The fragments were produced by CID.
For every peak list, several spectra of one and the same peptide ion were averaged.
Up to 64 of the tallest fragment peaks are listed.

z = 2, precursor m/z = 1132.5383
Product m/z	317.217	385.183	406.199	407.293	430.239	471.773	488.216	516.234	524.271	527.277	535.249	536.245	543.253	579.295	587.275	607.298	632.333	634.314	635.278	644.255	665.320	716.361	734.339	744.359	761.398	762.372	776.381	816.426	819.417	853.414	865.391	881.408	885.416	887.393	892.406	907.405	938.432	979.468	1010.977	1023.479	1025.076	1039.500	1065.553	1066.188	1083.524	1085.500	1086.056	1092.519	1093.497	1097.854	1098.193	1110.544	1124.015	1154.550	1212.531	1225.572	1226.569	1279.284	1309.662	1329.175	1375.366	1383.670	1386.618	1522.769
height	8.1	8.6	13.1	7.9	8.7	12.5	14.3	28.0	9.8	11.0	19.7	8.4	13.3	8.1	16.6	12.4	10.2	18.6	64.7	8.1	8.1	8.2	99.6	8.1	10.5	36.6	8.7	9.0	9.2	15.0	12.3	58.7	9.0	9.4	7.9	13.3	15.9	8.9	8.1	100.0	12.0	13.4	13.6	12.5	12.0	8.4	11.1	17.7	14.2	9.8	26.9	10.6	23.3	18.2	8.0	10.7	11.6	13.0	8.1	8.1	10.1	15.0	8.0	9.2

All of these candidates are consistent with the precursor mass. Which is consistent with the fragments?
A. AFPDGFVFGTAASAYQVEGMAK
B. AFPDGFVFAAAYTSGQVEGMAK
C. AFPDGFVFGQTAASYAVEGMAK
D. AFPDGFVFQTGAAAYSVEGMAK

A, sequence AFPDGFVFGTAASAYQVEGMAK. Matched b and y ions per candidate: 16 for A, 11 for B, 11 for C and 12 for D.

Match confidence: 0.99
Identified fragments: 1023.479 is y20++, 734.339 is b7, 635.278 is b6, 881.408 is b8, 762.372 is y7, 516.234 is int(PDGFV), 1124.015 is precursor-NH3++, 535.249 is y5, 634.314 is y6, 1154.550 is y11, 1092.519 is b11-H2O, 938.432 is b9, 853.414 is a8, 1383.670 is y14, 488.216 is b5, 1039.500 is b10, 907.405 is y8-H2O, 406.199 is y4, 1083.524 is y10, 1226.569 is y12 M+1, 1225.572 is y12, 1110.544 is b11, 979.468 is y9-NH3, 536.245 is y5 M+1, 716.361 is b7-H2O, 744.359 is y7-H2O